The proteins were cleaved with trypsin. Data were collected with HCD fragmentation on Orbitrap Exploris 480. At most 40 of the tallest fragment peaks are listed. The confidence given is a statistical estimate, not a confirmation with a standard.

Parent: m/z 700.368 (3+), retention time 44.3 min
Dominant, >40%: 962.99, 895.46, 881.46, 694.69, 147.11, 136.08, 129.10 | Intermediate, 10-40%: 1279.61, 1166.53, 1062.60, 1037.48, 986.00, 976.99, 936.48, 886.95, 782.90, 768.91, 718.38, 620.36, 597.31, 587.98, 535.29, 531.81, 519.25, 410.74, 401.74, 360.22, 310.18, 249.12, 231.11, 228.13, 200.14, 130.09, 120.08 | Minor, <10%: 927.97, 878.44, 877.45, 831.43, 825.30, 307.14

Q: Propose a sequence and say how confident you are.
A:
* NLVRHVTLEC[Carbamidomethyl]GREPQYK: high, 99%

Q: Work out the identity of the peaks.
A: 129.10: y1-H2O, 130.09: y1-NH3, 136.08: Y immonium, 147.11: y1, 200.14: a2, 228.13: b2, 310.18: y2, 360.22: b6++, 401.74: b7-H2O++, 410.74: b7++, 519.25: y8++, 531.81: b9++, 535.29: y4, 620.36: b5, 694.69: precursor-NH3+++, 718.38: b12++, 782.90: b13++, 831.43: b14++, 877.45: y7, 886.95: y14++, 895.46: b15++, 927.97: y15-NH3++, 936.48: y15++, 976.99: b16++, 1037.48: y8, 1062.60: b9, 1166.53: y9, 1279.61: y10

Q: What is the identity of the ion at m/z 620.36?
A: That's b5 at m/z 620.36, in other words the first 5 residues (NLVRH), charge 1+.

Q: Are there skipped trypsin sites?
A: The count is 2, after R4 and R12.

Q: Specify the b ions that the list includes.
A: b2, b5, b6, b7, b9, b12, b13, b14, b15 and b16.